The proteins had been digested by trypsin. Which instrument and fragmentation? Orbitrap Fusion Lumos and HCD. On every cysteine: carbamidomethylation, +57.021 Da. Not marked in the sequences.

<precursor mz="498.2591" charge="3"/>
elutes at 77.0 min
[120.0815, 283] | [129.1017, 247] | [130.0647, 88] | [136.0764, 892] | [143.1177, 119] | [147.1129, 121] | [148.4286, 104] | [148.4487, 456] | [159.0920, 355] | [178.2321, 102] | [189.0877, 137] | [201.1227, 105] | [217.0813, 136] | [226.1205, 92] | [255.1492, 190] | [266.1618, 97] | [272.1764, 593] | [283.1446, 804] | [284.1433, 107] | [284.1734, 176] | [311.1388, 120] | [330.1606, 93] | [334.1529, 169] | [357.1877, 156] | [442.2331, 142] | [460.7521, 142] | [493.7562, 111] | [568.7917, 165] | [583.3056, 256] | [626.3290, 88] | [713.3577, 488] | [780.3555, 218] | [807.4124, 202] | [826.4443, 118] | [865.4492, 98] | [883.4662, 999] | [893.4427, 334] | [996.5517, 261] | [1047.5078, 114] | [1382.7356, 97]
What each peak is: 147.1129: y1 +K | 284.1734: y2 +H | 626.3290: y5 +DVQ | 713.3577: y6 +S | 357.1877: y6 2+ | 826.4443: y7 +L | 883.4662: y8 +G | 442.2331: y8 2+ | 996.5517: y9 +I | 311.1388: b2 +YF | 129.1017: y1-H2O | 266.1618: y2-H2O | 865.4492: y8-H2O | 583.3056: y10-NH3 2+ | 283.1446: a2 | 201.1227: LS internal | 120.0815: immonium F | 136.0764: immonium Y | 159.0920: immonium W
ID: YFWIGLSDVQHK
Confidence in the match: 0.99
Other candidates: nothing close
Elemental formula: C72H101N17O18
Monoisotopic mass: 1491.7510 Da
Error: +3.0 ppm
Bonds covered: 8 of 11
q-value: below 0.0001
Neutral mass: 1491.755 Da